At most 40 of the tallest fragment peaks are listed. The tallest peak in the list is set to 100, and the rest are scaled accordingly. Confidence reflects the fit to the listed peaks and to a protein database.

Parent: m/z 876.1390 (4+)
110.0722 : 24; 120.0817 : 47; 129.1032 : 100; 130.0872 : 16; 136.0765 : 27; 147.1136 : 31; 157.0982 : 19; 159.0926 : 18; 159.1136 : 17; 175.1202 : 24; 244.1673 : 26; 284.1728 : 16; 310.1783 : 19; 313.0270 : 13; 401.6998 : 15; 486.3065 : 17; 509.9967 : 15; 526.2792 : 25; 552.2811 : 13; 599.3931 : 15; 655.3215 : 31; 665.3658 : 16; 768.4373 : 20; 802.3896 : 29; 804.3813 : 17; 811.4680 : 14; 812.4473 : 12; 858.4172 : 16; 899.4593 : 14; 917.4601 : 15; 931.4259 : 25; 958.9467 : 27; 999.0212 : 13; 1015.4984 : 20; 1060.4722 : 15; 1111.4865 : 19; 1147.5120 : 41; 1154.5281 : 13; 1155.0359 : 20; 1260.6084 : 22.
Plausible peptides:
1. [Acetyl]-FTSNSEIKGVC[Carbamidomethyl]SVGC[Carbamidomethyl]C[Carbamidomethyl]YHLLSEEFENQHK (very likely)
Formula: C149H225N41O51S3; Error: -4.7 ppm; Intensity explained: 54%; Bond coverage: 9 of 28; From protein: Probable methyltransferase-like protein 25 (METTL25, Q8N6Q8); Organism: Homo sapiens; Measured neutral mass: 3500.527 Da
Matched peaks:
mz,ion
110.0722,Imm-H
120.0817,Imm-F
129.1032,y1-H2O
130.0872,y1-NH3
136.0765,Imm-Y
147.1136,y1
157.0982,internal GV
284.1728,y2
401.6998,y6++
526.2792,y4
655.3215,y5
802.3896,y6
931.4259,y7
1060.4722,y8
1147.5120,y9
1260.6084,y10

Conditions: Sample: Homo sapiens. Frag. method: HCD.